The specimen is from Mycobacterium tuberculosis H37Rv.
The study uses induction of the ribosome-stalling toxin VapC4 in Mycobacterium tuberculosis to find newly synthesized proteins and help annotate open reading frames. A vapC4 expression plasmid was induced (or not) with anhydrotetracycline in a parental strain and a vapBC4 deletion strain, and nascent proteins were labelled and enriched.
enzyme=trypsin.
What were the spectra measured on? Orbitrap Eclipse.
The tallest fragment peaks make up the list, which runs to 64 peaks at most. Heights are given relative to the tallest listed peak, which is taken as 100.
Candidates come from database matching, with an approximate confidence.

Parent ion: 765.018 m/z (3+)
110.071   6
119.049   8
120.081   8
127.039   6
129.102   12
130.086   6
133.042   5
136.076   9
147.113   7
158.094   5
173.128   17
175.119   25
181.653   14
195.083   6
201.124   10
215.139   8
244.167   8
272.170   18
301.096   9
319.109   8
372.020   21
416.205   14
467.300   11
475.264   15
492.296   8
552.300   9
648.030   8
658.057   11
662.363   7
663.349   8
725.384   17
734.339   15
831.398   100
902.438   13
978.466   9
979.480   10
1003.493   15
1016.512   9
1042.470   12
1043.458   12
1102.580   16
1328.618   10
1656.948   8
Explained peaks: y1 +R = 175.12 | y4 +AQT = 475.26 | y7 +SGD = 734.34 | y8 +P = 831.40 | y8^2 = 416.21 | y9 +A = 902.44 | y10 +T = 1003.49 | b3 +ASC[Carbamidomethyl] = 319.11 | y1-NH3 = 158.09 | b3-H2O = 301.10 | imm C(cam) = 133.04
Possible peptides:
1) ASC[Carbamidomethyl]LNSDGLSDGLTAPSGDAQTR: 90%
PTMs: carbamidomethylation on C3 | Elemental formula: C90H149N29O39S | Calculated mass: 2292.0288 Da | Backbone bonds with an ion: 7 of 22 | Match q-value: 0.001 | Protein: Polyketide synthetase MbtC (Polyketide synthase) (mbtC, P71718) | Protein positions: 267-289 | Measured neutral mass: 2292.032 Da | Order not shown by the fragments: A1-C3, L4-L13, S17-D19, A20-T22